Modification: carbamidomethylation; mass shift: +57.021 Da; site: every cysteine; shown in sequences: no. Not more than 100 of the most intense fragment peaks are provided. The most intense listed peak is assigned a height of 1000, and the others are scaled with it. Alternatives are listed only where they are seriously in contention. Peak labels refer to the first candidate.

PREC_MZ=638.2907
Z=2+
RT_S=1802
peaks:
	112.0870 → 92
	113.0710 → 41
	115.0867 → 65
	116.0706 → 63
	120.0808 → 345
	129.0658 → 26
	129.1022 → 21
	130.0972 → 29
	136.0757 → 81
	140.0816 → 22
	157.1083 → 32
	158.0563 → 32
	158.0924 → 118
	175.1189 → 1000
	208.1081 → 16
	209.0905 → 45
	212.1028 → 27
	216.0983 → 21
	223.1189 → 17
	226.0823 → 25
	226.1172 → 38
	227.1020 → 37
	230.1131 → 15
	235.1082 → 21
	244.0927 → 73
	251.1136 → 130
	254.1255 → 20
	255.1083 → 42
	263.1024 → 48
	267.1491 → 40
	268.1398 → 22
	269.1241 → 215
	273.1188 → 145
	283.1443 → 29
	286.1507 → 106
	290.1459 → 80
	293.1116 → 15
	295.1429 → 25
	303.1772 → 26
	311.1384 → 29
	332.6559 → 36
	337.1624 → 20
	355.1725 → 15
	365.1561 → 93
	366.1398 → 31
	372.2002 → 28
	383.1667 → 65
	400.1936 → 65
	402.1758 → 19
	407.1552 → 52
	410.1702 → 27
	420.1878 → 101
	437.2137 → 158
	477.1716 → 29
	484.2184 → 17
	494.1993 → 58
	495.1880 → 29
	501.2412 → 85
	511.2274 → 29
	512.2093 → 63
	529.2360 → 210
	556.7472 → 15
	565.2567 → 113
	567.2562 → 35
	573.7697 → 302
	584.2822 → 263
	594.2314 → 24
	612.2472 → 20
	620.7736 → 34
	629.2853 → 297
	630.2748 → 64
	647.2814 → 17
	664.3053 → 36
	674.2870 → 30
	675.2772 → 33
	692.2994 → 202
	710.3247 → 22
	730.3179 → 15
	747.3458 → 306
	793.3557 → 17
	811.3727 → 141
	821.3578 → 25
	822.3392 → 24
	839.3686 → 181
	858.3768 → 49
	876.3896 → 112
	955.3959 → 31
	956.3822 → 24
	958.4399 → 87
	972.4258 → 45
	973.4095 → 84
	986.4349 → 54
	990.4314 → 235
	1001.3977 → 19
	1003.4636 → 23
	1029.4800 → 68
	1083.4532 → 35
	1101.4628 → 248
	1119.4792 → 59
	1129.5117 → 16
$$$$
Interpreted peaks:
y(1) +R: 175.12
y(2) +D: 290.15
y(3) +F: 437.21
y(4) +F: 584.28
y(5) +Y: 747.35
y(6) +E: 876.39
y(7) +N: 990.43
y(8) 2+ +R: 573.77
b(2) +ER: 286.15
b(3) +N: 400.19
b(4) +E: 529.24
b(5) +Y: 692.30
b(6) +F: 839.37
b(6) 2+: 420.19
b(7) +F: 986.43
b(8) +D: 1101.46
y(1)-H2O: 157.11
y(1)-NH3: 158.09
y(2)-NH3: 273.12
y(4)-NH3: 567.26
y(5)-NH3: 730.32
y(6)-H2O: 858.38
y(7)-H2O: 972.43
y(7)-NH3: 973.41
y(8)-NH3: 1129.51
y(8)-NH3 2+: 565.26
b(2)-H2O: 268.14
b(2)-NH3: 269.12
b(3)-NH3: 383.17
b(4)-H2O: 511.23
b(4)-NH3: 512.21
b(5)-H2O: 674.29
b(5)-NH3: 675.28
b(6)-H2O: 821.36
b(6)-NH3: 822.34
b(8)-H2O: 1083.45
a(3): 372.20
a(4): 501.24
a(5): 664.31
a(6): 811.37
a(7): 958.44
precursor-H2O 2+: 629.29
int NE-CO: 216.10
int NE-H2O: 226.08
int FD-CO: 235.11
int NE: 244.09
int FD: 263.10
int FF-CO: 267.15
int YF-CO: 283.14
int EY: 293.11
int FF: 295.14
int YF: 311.14
int NEY: 407.16
int FFD: 410.17
imm R-NH3: 112.09
imm F: 120.08
imm Y: 136.08
Peptide: ERNEYFFDR
Probability: 0.99
PTMs: none; Formula: C57H78N16O18; Calculated mass: 1274.5680 Da; Mass error: -0.9 ppm; Order not shown by the fragments: none

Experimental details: The sample: run type: standard. Fragmentation was done with HCD. Material: synthetic peptides.